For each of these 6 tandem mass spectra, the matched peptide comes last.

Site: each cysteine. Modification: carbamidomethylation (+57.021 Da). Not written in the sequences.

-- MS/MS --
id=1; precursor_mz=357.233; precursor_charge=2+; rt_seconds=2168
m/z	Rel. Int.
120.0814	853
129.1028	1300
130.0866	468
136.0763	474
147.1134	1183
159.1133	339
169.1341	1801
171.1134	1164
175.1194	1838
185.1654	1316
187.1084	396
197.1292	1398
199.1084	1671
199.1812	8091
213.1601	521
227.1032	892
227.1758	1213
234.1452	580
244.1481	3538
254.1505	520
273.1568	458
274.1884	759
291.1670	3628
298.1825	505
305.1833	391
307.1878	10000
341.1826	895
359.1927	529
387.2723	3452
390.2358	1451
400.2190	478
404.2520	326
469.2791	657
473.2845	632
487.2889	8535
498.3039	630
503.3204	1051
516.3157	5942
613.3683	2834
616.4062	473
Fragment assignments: y1+ +K at 147.1134, y3+ +SG at 291.1670, y4+ +V at 390.2358, y5+ +P at 487.2889, y5++ at 244.1481, b2+ +LI at 227.1758, y1-H2O+ at 129.1028, y1-NH3+ at 130.0866, y2-NH3+ at 187.1084, y3-H2O+ at 273.1568, y5-H2O+ at 469.2791, a2+ at 199.1812, internal PV-CO at 169.1341, internal PV at 197.1292, internal PVSG at 341.1826
Sequences that fit:
- LIPVSGK (prob. 0.90)
Matched intensity: 48% | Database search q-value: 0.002 | Organism: Homo sapiens

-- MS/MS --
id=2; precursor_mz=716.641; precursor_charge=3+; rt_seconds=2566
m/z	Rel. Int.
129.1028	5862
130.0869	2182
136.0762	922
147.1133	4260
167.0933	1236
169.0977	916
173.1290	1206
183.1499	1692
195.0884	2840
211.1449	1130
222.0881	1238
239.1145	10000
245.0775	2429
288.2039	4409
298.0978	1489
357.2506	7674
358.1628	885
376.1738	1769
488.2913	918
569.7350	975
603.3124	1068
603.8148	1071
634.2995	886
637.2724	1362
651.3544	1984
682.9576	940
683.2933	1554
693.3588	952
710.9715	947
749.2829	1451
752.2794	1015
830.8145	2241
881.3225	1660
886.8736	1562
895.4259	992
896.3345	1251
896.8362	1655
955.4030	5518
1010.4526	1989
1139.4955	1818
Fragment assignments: y1+ +K at 147.1133, y3+ +PI at 357.2506, y4+ +M at 488.2913, y5+ +Y at 651.3544, y7+ +ED at 895.4259, y8+ +D at 1010.4526, y9+ +E at 1139.4955, y10++ +K at 634.2995, y14++ at 886.8736, y15++ +H at 955.4030, y15+++ at 637.2724, y16+++ +H at 682.9576, b2+ +TH at 239.1145, b3+ +H at 376.1738, b6+ +CSE at 752.2794, b7+ +E at 881.3225, b9++ +KE at 569.7350, b12++ +DED at 749.2829, b13++ +Y at 830.8145, b14++ +M at 896.3345, y1-H2O+ at 129.1028, y1-NH3+ at 130.0869, b3-H2O+ at 358.1628, parent-NH3+++ at 710.9715, internal PI-CO at 183.1499, internal PI at 211.1449, internal ED at 245.0775, internal HC at 298.0978, imm Y at 136.0762, y16+++ isotope at 683.2933, b14++ isotope at 896.8362
Sequences that fit:
- THHCSEEKEDEDYMPIK (prob. 0.99)
Matched intensity: 83% | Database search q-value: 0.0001 | Organism: Homo sapiens

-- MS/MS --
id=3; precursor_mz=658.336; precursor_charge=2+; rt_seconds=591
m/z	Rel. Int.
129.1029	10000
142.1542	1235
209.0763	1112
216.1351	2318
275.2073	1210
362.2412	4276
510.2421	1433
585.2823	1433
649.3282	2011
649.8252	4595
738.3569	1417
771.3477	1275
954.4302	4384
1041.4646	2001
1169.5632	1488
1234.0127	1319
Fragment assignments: y2+ +KK at 275.2073, y3+ +S at 362.2412, b4+ at 510.2421, b6+ +VE at 738.3569, b8+ +TD at 954.4302, b9+ +S at 1041.4646, b10+ +K at 1169.5632, b10++ at 585.2823, y1-H2O+ at 129.1029, parent-H2O++ at 649.3282, parent-NH3++ at 649.8252, internal SK at 216.1351
Sequences that fit:
- RHSEVETDSKK (prob. 0.99)
Matched intensity: 88% | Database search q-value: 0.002 | Organism: Homo sapiens

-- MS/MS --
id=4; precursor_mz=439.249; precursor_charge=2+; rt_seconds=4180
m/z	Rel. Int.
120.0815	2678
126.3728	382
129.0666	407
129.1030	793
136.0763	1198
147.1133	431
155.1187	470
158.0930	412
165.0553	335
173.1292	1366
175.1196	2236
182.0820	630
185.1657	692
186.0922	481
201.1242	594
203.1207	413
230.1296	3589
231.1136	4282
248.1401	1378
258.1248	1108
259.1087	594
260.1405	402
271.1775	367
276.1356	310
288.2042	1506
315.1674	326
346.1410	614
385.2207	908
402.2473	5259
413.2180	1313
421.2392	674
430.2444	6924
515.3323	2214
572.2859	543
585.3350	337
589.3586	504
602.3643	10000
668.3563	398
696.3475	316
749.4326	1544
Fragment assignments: y1+ +R at 175.1196, y2+ +I at 288.2042, y4+ +NL at 515.3323, y5+ +S at 602.3643, y6+ +F at 749.4326, b2+ +QF at 276.1356, y1-NH3+ at 158.0930, y2-NH3+ at 271.1775, y5-NH3+ at 585.3350, b2-H2O+ at 258.1248, b2-NH3+ at 259.1087, b3-NH3+ at 346.1410, b5-H2O+ at 572.2859, a2+ at 248.1401, parent-H2O++ at 430.2444, internal SNL at 315.1674, imm F at 120.0815
Sequences that fit:
- QFSNLIR (prob. 0.85)
- QFSLNIR (prob. 0.10)
Two adjacent residues could be the other way round.
Matched intensity: 56% | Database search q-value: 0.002 | Organism: Homo sapiens

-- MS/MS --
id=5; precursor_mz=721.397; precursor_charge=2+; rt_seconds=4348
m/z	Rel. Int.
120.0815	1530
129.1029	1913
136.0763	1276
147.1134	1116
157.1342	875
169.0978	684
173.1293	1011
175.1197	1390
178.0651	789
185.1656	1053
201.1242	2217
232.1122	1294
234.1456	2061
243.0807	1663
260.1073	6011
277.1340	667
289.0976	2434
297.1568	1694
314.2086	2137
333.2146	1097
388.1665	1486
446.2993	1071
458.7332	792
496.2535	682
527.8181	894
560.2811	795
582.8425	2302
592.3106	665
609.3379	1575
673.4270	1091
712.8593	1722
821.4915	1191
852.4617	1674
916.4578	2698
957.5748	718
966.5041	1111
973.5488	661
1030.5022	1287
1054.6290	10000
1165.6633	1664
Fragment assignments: y1+ +K at 147.1134, y2+ +S at 234.1456, y3+ +V at 333.2146, y4+ +L at 446.2993, y6+ +NI at 673.4270, y9+ +GNL at 957.5748, y10+ +P at 1054.6290, y10++ at 527.8181, b2+ +VC at 260.1073, b3+ +Q at 388.1665, y1-H2O+ at 129.1029, y11-NH3+ at 1165.6633, y11-H2O++ at 582.8425, a2+ at 232.1122, internal CQ at 289.0976, internal PGNLN at 496.2535, internal PGNLNI at 609.3379
Sequences that fit:
- VCQPGNLNILVSK (prob. 0.99)
Matched intensity: 56% | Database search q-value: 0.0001 | Organism: Homo sapiens

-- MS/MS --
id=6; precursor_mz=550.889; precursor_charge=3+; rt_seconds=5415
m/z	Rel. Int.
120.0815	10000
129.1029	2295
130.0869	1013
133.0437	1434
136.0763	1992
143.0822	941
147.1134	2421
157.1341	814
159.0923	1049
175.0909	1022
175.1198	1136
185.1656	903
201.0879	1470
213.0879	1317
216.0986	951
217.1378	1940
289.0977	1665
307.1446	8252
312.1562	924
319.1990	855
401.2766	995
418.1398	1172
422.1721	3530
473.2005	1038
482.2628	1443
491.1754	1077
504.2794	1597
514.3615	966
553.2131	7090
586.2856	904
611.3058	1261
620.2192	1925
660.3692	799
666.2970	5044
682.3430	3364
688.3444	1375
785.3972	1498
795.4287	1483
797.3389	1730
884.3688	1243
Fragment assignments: y1+ +K at 147.1134, y2+ +C at 307.1446, y3+ +D at 422.1721, y4+ +M at 553.2131, y5+ +I at 666.2970, y6+ +M at 797.3389, y7+ +S at 884.3688, b5+ at 491.1754, b6+ +E at 620.2192, y1-H2O+ at 129.1029, y1-NH3+ at 130.0869, a2+ at 175.0909, internal AE at 201.0879, internal ACG at 289.0977, internal CGAE at 418.1398, imm F at 120.0815, imm C(cam) at 133.0437
Sequences that fit:
- MACGAEFSMIMDCK (prob. 0.99)
Matched intensity: 64% | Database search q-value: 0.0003 | Organism: Homo sapiens

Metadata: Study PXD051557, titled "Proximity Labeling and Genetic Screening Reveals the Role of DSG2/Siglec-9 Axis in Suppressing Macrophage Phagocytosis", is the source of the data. The sample derives from Homo sapiens. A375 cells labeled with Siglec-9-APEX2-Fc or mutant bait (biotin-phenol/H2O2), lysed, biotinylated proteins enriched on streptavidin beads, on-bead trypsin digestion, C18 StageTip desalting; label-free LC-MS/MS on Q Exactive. Conditions of this sample: strain: A375 melanoma cell line; material: cells; extract: streptavidin enrichment of biotinylated proteins. The proteins underwent trypsin digestion. Acquisition: HCD on Q Exactive.